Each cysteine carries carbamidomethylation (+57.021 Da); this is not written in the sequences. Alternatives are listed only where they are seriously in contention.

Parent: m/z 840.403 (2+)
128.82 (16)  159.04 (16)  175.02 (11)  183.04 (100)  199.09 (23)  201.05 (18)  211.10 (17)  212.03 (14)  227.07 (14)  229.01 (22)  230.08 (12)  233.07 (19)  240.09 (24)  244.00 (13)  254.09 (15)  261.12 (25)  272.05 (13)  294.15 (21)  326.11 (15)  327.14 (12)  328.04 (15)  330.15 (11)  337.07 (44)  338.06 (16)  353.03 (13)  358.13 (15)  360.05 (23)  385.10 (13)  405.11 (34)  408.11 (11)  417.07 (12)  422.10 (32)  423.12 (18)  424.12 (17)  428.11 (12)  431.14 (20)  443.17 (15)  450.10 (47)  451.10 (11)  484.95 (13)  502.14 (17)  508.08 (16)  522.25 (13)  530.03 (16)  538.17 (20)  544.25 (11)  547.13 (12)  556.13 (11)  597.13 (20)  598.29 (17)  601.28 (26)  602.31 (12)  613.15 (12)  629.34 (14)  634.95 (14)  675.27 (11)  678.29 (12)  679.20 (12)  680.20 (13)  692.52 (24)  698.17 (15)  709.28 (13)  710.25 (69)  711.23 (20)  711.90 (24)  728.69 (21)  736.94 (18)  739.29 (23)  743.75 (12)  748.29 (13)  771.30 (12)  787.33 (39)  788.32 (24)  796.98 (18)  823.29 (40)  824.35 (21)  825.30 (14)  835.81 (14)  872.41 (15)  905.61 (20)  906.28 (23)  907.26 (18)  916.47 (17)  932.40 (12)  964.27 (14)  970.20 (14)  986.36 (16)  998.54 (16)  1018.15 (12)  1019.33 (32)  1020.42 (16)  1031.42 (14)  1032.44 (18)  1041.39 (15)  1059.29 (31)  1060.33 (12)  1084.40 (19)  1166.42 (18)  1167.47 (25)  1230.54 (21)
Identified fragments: y2+ at 294.15, y3+ at 423.12, y4+ at 538.17, y6+ at 710.25, y7+ at 823.29, y10+ at 1230.54, b2+ at 240.09, b3+ at 337.07, b4+ at 450.10, b5+ at 597.13, y3-H2O+ at 405.11, a4+ at 422.10, b4+ 13C at 451.10, y6+ 13C at 711.23, y7+ 13C at 824.35
Peptide call: [Gln->pyro-Glu]-QQPIFLM[Oxidation]IGDDEFK
Conf.: 0.99
Formula: C77H114N16O24S | Calculated mass: 1678.7913 Da | Neutral mass: 1678.791 Da | Residues the ladder does not order: Q1-Q2, L6-M7, G9-D10, F13-K14

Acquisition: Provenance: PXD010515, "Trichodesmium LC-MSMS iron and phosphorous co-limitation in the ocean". The sample derives from Trichodesmium erythraeum IMS101. Sample details: strain: IMS101. Proteolysis was carried out with trypsin. Acquired on Orbitrap Fusion. Fragments were measured at unit resolution, so match them within 0.5 m/z.